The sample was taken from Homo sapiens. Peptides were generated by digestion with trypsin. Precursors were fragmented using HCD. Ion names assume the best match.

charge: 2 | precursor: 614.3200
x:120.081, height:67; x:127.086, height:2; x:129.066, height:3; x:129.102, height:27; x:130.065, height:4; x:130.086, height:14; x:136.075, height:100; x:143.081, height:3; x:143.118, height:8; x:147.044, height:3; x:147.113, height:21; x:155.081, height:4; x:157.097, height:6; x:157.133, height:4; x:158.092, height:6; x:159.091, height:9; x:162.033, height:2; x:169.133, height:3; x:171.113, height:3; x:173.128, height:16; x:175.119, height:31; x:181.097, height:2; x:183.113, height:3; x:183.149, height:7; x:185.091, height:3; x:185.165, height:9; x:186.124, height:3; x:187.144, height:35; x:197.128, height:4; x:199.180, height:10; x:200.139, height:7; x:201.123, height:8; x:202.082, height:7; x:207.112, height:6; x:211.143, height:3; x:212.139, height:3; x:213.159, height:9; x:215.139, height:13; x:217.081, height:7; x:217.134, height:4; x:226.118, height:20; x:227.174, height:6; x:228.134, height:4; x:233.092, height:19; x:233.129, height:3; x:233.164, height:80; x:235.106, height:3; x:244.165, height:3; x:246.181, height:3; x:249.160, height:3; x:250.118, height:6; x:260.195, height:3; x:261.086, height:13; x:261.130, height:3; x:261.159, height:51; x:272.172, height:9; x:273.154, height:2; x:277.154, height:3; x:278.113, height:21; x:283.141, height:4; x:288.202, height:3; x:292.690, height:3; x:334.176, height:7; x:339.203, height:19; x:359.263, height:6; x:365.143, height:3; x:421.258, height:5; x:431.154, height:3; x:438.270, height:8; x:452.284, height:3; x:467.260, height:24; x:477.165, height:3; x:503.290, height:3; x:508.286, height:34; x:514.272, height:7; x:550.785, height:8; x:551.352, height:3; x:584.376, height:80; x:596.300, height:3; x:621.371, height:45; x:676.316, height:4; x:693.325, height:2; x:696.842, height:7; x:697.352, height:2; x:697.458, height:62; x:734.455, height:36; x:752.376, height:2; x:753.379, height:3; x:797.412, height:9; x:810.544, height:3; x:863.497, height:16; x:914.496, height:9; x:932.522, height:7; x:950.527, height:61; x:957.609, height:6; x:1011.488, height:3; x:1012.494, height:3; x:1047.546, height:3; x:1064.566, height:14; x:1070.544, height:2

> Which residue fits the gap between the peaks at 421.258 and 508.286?
The two peaks differ by 87.028; this matches serine (S), residue mass 87.032.

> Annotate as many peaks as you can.
175.119 (y1 +R) | 421.258 (y3 +FV) | 508.286 (y4 +S) | 621.371 (y5 +L) | 734.455 (y6 +L) | 863.497 (y7 +Q[+0.9840]) | 950.527 (y8 +S) | 1064.566 (y9 +N) | 278.113 (b2 +YN) | 365.143 (b3 +S) | 158.092 (y1-NH3) | 932.522 (y8-H2O) | 467.260 (y8-NH3 2+) | 1047.546 (y9-NH3) | 261.086 (b2-NH3) | 477.165 (b4-NH3) | 250.118 (a2) | 334.176 (SFV internal) | 120.081 (immonium F) | 136.075 (immonium Y)

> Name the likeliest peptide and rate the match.
YNSQ[+0.9840]LLSFVR (99%)

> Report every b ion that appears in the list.
b2 and b3.